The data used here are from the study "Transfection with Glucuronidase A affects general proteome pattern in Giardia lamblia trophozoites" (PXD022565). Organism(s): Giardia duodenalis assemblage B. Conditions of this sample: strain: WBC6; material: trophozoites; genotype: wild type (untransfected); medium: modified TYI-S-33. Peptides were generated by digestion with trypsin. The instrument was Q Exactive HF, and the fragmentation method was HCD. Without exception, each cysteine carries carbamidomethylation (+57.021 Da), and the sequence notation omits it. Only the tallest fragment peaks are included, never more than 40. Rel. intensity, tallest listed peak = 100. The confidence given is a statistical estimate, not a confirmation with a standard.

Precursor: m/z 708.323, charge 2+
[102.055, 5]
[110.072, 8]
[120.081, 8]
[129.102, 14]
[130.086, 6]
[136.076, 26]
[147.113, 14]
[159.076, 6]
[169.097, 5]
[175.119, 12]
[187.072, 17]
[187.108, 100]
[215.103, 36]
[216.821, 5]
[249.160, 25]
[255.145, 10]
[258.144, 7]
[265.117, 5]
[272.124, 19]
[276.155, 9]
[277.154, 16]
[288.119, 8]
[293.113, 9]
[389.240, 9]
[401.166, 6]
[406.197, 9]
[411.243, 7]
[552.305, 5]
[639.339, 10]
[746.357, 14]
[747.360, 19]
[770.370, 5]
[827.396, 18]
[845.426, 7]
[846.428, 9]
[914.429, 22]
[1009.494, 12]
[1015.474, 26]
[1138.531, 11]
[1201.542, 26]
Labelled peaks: y1 = 147.11; y2 = 276.16; y3 = 389.24; y4 = 552.31; y5 = 639.34; y6 = 770.37; y7 = 827.40; y8 = 914.43; y9 = 1015.47; y11 = 1201.54; b2 = 215.10; b3 = 272.12; b4 = 401.17; y1-H2O = 129.10; y1-NH3 = 130.09; y2-H2O = 258.14; a2 = 187.11; int. GE-CO = 159.08; int. GE = 187.07; int. YI-CO = 249.16; int. YI = 277.15; int. GET = 288.12; int. YIE = 406.20; immonium E = 102.06; immonium Y = 136.08
First choice: DVGETSGMSYIEK, 99%
Molecular formula: C59H94N14O24S
Monoisotopic mass: 1414.6286 Da
Share of listed intensity explained: 76%
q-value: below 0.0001
Measured neutral mass: 1414.631 Da